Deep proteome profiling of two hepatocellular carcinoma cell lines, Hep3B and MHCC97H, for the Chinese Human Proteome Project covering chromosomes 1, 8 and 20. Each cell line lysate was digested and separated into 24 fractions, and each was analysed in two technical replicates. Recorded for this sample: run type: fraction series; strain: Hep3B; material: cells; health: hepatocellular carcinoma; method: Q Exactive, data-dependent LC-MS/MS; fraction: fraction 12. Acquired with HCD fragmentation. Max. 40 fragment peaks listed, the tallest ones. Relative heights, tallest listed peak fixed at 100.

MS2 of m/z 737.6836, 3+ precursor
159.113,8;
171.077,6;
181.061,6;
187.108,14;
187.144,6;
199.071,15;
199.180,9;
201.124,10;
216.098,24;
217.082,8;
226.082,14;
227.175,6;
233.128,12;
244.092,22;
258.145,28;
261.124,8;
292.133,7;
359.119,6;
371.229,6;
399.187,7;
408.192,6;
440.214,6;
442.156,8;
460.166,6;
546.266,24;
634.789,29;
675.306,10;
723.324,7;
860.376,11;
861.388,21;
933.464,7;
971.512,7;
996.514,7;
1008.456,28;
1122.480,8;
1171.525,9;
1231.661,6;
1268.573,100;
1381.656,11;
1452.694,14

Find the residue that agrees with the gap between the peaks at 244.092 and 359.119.
It works out to 115.027, which fits aspartate (D) (residue mass 115.027).

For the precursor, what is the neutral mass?
That works out to 2210.029 Da: (m/z − 1.00728) × 3.

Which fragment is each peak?
546.27 (y4), 675.31 (y5), 861.39 (y6), 1008.46 (y7), 1171.53 (y8), 1268.57 (y9), 634.79 (y9(2+)), 1381.66 (y10), 1452.69 (y11), 244.09 (b2), 359.12 (b3), 460.17 (b4), 226.08 (b2-18), 442.16 (b4-18), 216.10 (a2), 159.11 (SV-28 internal), 187.11 (SV internal), 199.07 (DT-18 internal), 201.12 (LS internal), 217.08 (DT internal), 233.13 (PY-28 internal), 258.15 (SVA internal), 261.12 (PY internal), 371.23 (LSVA internal), 408.19 (PYF internal), 860.38 (PYFWEH internal)

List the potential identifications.
- NEDTLSVALPYFWEHFDK	99%

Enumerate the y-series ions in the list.
y4, y5, y6, y7, y8, y9, y10 and y11.